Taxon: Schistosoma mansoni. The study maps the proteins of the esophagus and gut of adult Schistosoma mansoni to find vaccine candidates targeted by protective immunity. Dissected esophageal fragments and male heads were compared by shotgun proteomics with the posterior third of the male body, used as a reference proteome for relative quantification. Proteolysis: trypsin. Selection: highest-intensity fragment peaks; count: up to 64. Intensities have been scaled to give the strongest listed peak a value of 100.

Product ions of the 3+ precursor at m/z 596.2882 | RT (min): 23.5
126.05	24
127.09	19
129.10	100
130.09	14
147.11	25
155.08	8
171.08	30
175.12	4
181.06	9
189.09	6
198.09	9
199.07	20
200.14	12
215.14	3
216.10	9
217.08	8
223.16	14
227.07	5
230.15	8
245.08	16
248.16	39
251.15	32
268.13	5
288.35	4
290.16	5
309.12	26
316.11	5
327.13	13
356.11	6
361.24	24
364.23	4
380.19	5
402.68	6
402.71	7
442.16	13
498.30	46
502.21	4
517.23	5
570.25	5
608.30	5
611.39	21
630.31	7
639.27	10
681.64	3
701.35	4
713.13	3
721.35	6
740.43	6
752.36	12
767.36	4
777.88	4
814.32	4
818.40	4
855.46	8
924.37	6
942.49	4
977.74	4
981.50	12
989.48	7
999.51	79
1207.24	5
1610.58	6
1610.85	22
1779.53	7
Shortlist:
* ESQDEAKGSDEIHITK (confident, 99%)
Modified residues: none
Chemical formula: C73H119N21O31
Intensity explained: 66%
Backbone bonds with an ion: 10 of 15
Protein match: 14-3-3 epsilon 2 (Q95W36)
Location: 69-84
Organism: Schistosoma mansoni
Neutral mass: 1785.843 Da
Ion assignments:
126.05	24 [unassigned]
127.09	19 [unassigned]
129.10	100 [y1-H2O]
130.09	14 [y1-NH3]
147.11	25 [y1]
155.08	8 [unassigned]
171.08	30 [unassigned]
175.12	4 [unassigned]
181.06	9 [unassigned]
189.09	6 [a2]
198.09	9 [internal-SQ-H2O]
199.07	20 [b2-H2O]
200.14	12 [internal-AK]
215.14	3 [internal-IT]
216.10	9 [internal-SQ]
217.08	8 [b2]
223.16	14 [internal-IH-CO]
227.07	5 [internal-DE-H2O]
230.15	8 [y2-H2O]
245.08	16 [internal-DE]
248.16	39 [y2]
251.15	32 [internal-IH]
268.13	5 [unassigned]
288.35	4 [unassigned]
290.16	5 [unassigned]
309.12	26 [unassigned]
316.11	5 [internal-DEA]
327.13	13 [b3-H2O]
356.11	6 [unassigned]
361.24	24 [y3]
364.23	4 [internal-IHI]
380.19	5 [internal-EIH]
402.68	6 [unassigned]
402.71	7 [unassigned]
442.16	13 [b4-H2O]
498.30	46 [y4]
502.21	4 [unassigned]
517.23	5 [unassigned]
570.25	5 [unassigned]
608.30	5 [unassigned]
611.39	21 [y5]
630.31	7 [unassigned]
639.27	10 [unassigned]
681.64	3 [unassigned]
701.35	4 [unassigned]
713.13	3 [unassigned]
721.35	6 [unassigned]
740.43	6 [y6]
752.36	12 [unassigned]
767.36	4 [unassigned]
777.88	4 [unassigned]
814.32	4 [unassigned]
818.40	4 [unassigned]
855.46	8 [y7]
924.37	6 [unassigned]
942.49	4 [y8]
977.74	4 [unassigned]
981.50	12 [y9-H2O]
989.48	7 [unassigned]
999.51	79 [y9]
1207.24	5 [unassigned]
1610.58	6 [unassigned]
1610.85	22 [unassigned]
1779.53	7 [unassigned]